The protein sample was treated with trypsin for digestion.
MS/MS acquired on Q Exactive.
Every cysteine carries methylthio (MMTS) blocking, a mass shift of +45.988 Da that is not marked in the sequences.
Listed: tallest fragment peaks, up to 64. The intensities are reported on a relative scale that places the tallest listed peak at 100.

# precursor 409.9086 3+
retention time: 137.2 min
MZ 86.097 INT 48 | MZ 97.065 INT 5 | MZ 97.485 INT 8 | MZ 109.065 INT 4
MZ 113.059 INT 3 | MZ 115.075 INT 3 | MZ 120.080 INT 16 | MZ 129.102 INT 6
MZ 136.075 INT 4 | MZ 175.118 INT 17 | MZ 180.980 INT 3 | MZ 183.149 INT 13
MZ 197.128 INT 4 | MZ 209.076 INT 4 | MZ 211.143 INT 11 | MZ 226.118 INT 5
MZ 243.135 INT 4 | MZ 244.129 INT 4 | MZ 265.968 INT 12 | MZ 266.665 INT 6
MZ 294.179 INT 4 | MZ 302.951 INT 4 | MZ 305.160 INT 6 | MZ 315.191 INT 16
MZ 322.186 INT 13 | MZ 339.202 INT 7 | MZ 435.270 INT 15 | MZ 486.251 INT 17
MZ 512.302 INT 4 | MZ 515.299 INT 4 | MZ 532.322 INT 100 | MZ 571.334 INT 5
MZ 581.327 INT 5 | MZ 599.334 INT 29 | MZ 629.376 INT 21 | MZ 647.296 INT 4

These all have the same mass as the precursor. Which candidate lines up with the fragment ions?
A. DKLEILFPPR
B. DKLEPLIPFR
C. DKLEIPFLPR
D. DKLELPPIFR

Selected: D, DKLELPPIFR. Matched b and y fragment ions: 6 for A, 6 for B, 8 for C and 10 for D.

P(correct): 0.99
Fragment ions:
* 175.12 = y1
* 322.19 = y2
* 435.27 = y3
* 532.32 = y4
* 266.67 = y4 2+
* 629.38 = y5
* 315.19 = y5 2+
* 244.13 = b2
* 486.25 = b4
* 599.33 = b5
* 305.16 = y2-NH3
* 515.30 = y4-NH3
* 226.12 = b2-H2O
* 339.20 = b3-H2O
* 581.33 = b5-H2O
* 183.15 = LP-CO internal
* 211.14 = LP internal
* 243.14 = LE internal
* 86.10 = immonium L/I
* 120.08 = immonium F